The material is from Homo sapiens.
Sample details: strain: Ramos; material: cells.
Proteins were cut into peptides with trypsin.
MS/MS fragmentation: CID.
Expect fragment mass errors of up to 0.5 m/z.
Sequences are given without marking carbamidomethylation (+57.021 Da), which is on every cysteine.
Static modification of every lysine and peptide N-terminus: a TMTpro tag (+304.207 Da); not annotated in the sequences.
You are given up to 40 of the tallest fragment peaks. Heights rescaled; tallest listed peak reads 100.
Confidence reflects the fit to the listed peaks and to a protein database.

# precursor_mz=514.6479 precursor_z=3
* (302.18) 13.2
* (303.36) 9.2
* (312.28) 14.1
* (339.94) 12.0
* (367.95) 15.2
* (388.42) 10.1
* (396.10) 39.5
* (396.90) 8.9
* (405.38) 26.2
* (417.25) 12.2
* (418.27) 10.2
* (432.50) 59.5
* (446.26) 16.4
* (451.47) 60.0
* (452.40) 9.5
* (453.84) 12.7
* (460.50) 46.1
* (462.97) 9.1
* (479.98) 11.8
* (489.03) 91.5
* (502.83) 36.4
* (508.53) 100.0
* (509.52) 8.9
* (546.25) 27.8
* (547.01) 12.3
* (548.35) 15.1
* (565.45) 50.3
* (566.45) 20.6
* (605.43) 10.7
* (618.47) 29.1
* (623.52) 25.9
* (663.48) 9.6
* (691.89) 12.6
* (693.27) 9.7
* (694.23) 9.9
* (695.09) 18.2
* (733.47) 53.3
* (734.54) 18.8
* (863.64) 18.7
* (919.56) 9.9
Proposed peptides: {"SSLAAELNK isolated at M+1": "moderate", "M[+15.9949]ALDINIK": "very weak"}
Precursor neutral mass: 1540.922 Da (M+1 peak)
Interpreted peaks, assuming the first: 451.47 is y1 | 565.45 is y2 | 339.94 is y3^2 | 663.48 is b4 | 367.95 is b5^2 | 863.64 is b6 | 432.50 is b6^2 | 489.03 is b7^2 | 546.25 is b8^2 | 548.35 is y2-NH3 | 479.98 is b7-H2O^2 | 508.53 is p-H2O^3 | 452.40 is y1 13C | 566.45 is y2 13C